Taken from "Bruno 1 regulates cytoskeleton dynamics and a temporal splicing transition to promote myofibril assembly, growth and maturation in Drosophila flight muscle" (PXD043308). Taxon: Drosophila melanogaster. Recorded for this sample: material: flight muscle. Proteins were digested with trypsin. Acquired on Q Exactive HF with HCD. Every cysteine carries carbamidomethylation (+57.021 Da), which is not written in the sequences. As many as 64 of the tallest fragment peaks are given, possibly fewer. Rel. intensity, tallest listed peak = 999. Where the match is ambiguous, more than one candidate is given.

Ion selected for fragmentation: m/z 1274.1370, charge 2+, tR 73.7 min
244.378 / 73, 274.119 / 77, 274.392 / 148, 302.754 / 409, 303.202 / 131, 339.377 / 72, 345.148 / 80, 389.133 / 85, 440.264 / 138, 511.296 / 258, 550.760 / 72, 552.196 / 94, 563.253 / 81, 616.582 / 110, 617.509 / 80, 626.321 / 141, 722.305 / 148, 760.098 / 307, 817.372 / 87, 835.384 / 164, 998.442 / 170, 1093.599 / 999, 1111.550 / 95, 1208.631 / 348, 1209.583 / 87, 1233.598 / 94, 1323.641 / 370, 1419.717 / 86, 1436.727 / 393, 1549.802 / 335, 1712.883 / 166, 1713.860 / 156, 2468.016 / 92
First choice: AVYSDADLYLLDDPLSAVDAHVGK
Conf.: 0.90
Alternative assignments: none
Monoisotopic mass: 2546.2540 Da
Error: +2.1 ppm
Bonds covered: 11 of 23
Protein: ABC-type glutathione-S-conjugate transporter (MRP, Q7KTC0)
Species: Drosophila melanogaster
Peaks accounted for: 303.202 (y3), 440.264 (y4), 511.296 (y5), 626.321 (y6), 1093.599 (y11), 1208.631 (y12), 1323.641 (y13), 1436.727 (y14), 1549.802 (y15), 1712.883 (y16), 722.305 (b7), 835.384 (b8), 998.442 (b9), 1111.550 (b10), 1419.717 (y14-17), 817.372 (b8-18), 389.133 (SDAD internal)